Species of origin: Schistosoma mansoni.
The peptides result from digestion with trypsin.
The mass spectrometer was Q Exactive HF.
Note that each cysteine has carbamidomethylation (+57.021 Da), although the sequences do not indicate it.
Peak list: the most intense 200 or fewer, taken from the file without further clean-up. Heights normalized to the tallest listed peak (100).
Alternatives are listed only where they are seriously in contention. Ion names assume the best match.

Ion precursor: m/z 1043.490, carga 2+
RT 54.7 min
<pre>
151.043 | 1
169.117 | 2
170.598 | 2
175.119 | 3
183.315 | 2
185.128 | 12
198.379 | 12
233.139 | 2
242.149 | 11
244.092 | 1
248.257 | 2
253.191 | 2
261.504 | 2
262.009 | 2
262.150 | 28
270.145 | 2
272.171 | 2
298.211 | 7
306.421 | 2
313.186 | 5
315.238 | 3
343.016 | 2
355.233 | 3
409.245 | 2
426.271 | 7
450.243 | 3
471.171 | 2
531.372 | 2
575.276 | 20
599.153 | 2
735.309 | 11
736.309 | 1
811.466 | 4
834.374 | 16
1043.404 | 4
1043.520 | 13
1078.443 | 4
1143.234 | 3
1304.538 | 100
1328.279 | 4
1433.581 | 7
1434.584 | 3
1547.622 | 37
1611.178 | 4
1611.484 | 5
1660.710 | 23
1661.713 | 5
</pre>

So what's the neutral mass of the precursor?
The neutral mass is 2084.965 Da, from (m/z − 1.00728) × 2.

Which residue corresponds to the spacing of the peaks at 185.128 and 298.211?
The observed gap, 113.083, agrees with the residue mass of leucine or isoleucine (L/I), 113.084.

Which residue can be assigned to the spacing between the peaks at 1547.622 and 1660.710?
The spacing of 113.088 matches leucine or isoleucine (L/I), whose residue mass is 113.084.

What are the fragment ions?
175.12,y1
185.13,b2
242.15,internal-LQ
244.09,internal-NE
262.15,y2
298.21,b3
313.19,internal-ALQ
355.23,internal-LQL
409.25,b4-NH3
426.27,b4
471.17,internal-PEED
575.28,y5
735.31,y6
736.31,y6 isotope
834.37,y7
1078.44,y9
1304.54,y11
1433.58,y12
1434.58,y12 isotope
1547.62,y13
1660.71,y14
1661.71,y14 isotope

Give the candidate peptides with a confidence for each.
LALQLNEPEEDVCPTDSR
Match probability: 99%

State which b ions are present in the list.
b2, b3 and b4.

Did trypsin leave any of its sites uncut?
Count: 0.

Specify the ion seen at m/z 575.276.
m/z 575.276 is labelled y5, which refers to the last 5 residues (PTDSR), charge 1+.